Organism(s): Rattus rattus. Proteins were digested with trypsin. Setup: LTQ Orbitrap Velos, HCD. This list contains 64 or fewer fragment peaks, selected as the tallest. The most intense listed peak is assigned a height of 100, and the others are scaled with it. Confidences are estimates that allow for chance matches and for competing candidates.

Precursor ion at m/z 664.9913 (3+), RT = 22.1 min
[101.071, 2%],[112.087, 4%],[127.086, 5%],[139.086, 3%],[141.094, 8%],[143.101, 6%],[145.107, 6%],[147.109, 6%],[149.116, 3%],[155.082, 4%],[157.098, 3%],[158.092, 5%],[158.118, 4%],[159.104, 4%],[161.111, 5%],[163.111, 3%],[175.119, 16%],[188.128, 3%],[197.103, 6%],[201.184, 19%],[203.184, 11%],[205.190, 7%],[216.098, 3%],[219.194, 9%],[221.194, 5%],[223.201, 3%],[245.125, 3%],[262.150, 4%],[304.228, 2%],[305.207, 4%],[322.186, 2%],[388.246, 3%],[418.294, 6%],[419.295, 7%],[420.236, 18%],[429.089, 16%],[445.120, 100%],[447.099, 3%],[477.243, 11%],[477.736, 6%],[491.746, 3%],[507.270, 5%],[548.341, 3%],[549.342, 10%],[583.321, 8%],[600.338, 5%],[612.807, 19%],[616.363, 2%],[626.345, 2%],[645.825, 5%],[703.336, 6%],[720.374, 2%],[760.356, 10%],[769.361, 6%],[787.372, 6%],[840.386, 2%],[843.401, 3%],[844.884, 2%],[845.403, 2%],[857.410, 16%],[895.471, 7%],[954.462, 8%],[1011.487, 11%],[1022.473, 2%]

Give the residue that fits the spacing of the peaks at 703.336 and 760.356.
Peak-to-peak difference 57.020; matches glycine (G), residue mass 57.021.

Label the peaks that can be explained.
y12(2+) at 612.807, b1 at 420.236, y8 at 857.410, y1 at 175.119, y10 at 1011.487, y4 at 477.243, y7 at 760.356, y9 at 954.462, b4 at 769.361, y15(2+) at 787.372, y9(2+) at 477.736, y6 at 703.336, b2 at 507.270, y1-NH3 at 158.092, b10(2+) at 645.825, imm R-NH3 at 112.087, intact tag at 305.207, y2 at 262.150, y2-NH3 at 245.125, b6(2+) at 491.746, b7-NH3 at 1022.473, y8-NH3 at 840.386, imm Q at 101.071, a3 at 626.345

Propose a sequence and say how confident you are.
1) (+304.21)-DSFDGRGPPGPESQSR: 99%

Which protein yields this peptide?
Nuclear receptor coactivator 5 (Ncoa5, A0A8I6AHM9, Rattus norvegicus), residues 157 to 172.